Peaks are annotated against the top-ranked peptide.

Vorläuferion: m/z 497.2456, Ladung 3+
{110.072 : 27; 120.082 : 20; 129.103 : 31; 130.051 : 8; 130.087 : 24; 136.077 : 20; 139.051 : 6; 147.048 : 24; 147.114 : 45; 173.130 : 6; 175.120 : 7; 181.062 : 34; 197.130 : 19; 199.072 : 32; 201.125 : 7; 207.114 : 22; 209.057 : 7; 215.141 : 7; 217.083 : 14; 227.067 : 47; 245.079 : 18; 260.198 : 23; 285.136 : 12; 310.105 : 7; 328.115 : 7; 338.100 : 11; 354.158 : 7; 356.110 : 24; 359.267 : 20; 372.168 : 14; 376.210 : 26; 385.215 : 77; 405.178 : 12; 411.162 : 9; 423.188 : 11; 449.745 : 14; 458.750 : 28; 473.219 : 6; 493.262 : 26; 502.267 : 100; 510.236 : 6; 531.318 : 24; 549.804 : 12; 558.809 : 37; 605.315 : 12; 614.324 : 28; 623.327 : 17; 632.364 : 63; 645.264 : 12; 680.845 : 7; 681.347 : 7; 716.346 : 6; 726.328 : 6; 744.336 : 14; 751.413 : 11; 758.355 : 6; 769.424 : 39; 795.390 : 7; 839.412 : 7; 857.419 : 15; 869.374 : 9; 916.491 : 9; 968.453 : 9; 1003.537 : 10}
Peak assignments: 110.072 is immonium H, 120.082 is immonium F, 129.103 is y1-H2O, 130.087 is y1-NH3, 147.114 is y1, 173.130 is int LS-CO, 201.125 is int LS, 217.083 is a2, 227.067 is b2-H2O, 245.079 is b2, 260.198 is y2, 285.136 is int FH, 354.158 is int SFH-H2O, 356.110 is b3-H2O, 359.267 is y3, 372.168 is int SFH, 376.210 is y7-H2O 2+, 385.215 is y7 2+, 411.162 is int HTGD, 449.745 is y8-H2O 2+, 458.750 is y8 2+, 473.219 is int SFHT, 493.262 is y9-H2O 2+, 502.267 is y9 2+, 531.318 is y5, 549.804 is y10-H2O 2+, 558.809 is y10 2+, 614.324 is y11-H2O 2+, 623.327 is y11 2+, 632.364 is y6, 680.845 is y12 2+, 681.347 is y12 2+ 13C, 751.413 is y7-H2O, 769.424 is y7, 916.491 is y8
Best candidate: EDELSFHTGDVLK
Match confidence: high, 99%
Theoretical neutral mass: 1488.7096 Da | Precursor error: +3.6 ppm | Cleavages seen: 11 of 12 | From protein: GRB2-related adapter protein 2 (GRAP2, O75791) | Organism: Homo sapiens | Precursor neutral mass: 1488.715 Da | Order taken from the database: G9-D10

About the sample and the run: The sample derives from Homo sapiens. MS2 fragmentation method: HCD.